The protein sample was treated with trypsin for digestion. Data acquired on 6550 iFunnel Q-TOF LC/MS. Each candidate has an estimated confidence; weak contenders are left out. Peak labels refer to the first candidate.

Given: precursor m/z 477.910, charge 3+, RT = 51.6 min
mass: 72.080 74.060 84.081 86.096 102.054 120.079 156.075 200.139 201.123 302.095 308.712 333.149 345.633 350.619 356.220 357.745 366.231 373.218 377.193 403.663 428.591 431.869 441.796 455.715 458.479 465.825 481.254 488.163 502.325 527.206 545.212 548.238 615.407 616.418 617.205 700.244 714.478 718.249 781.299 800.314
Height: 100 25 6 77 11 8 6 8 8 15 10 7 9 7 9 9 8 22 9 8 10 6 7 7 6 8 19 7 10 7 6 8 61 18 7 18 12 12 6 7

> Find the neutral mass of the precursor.
Evaluating 3 × (m/z − 1.00728) gives 1430.708 Da.

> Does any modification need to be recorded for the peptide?
Yes: deamidation on N1.

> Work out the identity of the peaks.
mz,ion
74.060,y1++
502.325,y4
615.407,y5
714.478,y6
357.745,y6++
302.095,b3
488.163,b5
617.205,b6
718.249,b7
700.244,b7-H2O
201.123,int(TV)
356.220,int(LEL)
72.080,imm V
84.081,imm K-NH3
86.096,imm L/I
102.054,imm E

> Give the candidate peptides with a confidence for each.
N(deam)GEADETVLELIK 0.98